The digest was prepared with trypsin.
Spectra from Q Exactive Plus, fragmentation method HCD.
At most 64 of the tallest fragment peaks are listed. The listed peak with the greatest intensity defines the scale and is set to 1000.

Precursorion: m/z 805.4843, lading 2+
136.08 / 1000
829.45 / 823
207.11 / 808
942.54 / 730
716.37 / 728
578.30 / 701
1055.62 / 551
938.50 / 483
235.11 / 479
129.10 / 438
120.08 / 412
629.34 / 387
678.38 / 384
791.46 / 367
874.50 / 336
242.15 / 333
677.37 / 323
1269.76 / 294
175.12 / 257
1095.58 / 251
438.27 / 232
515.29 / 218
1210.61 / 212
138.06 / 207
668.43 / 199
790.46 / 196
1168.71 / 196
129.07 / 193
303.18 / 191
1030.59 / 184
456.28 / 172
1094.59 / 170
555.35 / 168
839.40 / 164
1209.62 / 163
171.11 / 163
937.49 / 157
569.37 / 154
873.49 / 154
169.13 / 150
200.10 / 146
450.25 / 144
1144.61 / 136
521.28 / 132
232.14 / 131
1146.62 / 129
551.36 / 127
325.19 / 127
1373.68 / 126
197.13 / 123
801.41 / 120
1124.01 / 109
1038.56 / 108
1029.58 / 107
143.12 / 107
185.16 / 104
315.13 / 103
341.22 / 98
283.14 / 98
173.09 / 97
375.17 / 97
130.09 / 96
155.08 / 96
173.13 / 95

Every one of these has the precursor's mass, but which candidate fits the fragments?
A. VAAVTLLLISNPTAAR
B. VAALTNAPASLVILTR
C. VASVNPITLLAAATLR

Option A.

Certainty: almost certain, 99%
Fragment matches: 143.12 is a2, 171.11 is b2, 175.12 is y1, 242.15 is b3, 341.22 is b4, 515.29 is y5, 555.35 is b6, 629.34 is y6, 668.43 is b7, 716.37 is y7, 829.45 is y8, 942.54 is y9, 1055.62 is y10, 1168.71 is y11, 1269.76 is y12